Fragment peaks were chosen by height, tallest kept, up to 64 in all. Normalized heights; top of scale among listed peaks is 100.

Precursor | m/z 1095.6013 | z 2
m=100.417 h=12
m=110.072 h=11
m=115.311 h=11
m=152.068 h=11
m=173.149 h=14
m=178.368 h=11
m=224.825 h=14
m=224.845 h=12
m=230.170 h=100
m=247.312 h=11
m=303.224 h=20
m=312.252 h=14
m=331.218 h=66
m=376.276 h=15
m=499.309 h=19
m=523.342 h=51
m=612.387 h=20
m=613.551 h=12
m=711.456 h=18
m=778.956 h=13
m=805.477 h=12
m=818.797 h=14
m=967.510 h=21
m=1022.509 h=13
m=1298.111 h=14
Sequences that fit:
- [+229.1629]-TPALVFEHVNNTDFK[+229.1629] (99%)
Elemental formula: C95[13C]8H158N22[15N]2O28
Precursor error: -0.3 ppm
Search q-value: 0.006
Residues whose order the peaks leave open: P2-A3, F6-V9, N10-D13
Annotation:
m=100.417 h=12 (n/a)
m=110.072 h=11 (H immonium)
m=115.311 h=11 (n/a)
m=152.068 h=11 (n/a)
m=173.149 h=14 (n/a)
m=178.368 h=11 (n/a)
m=224.825 h=14 (n/a)
m=224.845 h=12 (n/a)
m=230.170 h=100 (whole tag)
m=247.312 h=11 (n/a)
m=303.224 h=20 (a1)
m=312.252 h=14 (n/a)
m=331.218 h=66 (b1)
m=376.276 h=15 (y1)
m=499.309 h=19 (b3)
m=523.342 h=51 (y2)
m=612.387 h=20 (b4)
m=613.551 h=12 (n/a)
m=711.456 h=18 (b5)
m=778.956 h=13 (n/a)
m=805.477 h=12 (n/a)
m=818.797 h=14 (n/a)
m=967.510 h=21 (y6)
m=1022.509 h=13 (n/a)
m=1298.111 h=14 (n/a)

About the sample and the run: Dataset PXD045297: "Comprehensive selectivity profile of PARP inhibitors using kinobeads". Sample: Homo sapiens. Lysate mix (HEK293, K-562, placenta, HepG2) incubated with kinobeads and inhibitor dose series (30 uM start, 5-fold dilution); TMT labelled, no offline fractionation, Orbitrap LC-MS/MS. Sample conditions: material: lysate mix of HEK293, K-562, HepG2 cells and placenta; method: kinobeads pull-down, TMT labelled. Peptides were produced with trypsin as the protease.